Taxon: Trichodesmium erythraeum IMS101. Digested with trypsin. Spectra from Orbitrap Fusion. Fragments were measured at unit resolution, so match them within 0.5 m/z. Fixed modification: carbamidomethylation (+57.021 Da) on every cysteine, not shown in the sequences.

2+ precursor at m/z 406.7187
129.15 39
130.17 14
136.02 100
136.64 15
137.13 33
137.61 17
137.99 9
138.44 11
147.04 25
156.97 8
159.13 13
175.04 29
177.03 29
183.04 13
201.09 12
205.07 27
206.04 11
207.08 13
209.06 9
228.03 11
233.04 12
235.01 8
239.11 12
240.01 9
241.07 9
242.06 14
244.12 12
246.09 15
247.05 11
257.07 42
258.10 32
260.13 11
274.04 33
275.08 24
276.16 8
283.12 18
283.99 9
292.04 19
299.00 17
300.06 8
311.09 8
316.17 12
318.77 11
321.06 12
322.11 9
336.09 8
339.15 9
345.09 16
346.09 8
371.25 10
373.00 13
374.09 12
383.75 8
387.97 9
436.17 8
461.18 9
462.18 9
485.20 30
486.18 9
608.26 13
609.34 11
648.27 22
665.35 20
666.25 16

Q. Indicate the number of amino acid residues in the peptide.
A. 7 residues long.

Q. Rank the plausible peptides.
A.
- FGFSVQK (prob. 0.99)

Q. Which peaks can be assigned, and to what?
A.
mz,ion
257.07,y2-H2O
177.03,a2
205.07,b2
147.04,y1
275.08,y2
648.27,b6-H2O or y6-NH3
665.35,y6
608.26,y5
461.18,y4

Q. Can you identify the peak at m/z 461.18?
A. The peak at m/z 461.18 is the ion y4, which here means the last 4 residues (SVQK), charge 1+.

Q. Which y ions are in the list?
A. y1, y2, y4, y5 and y6.

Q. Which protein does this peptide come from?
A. GUN4-like (Tery_3350, Q10Z72), residues 879 to 885 (other genes whose proteins hold it: 5).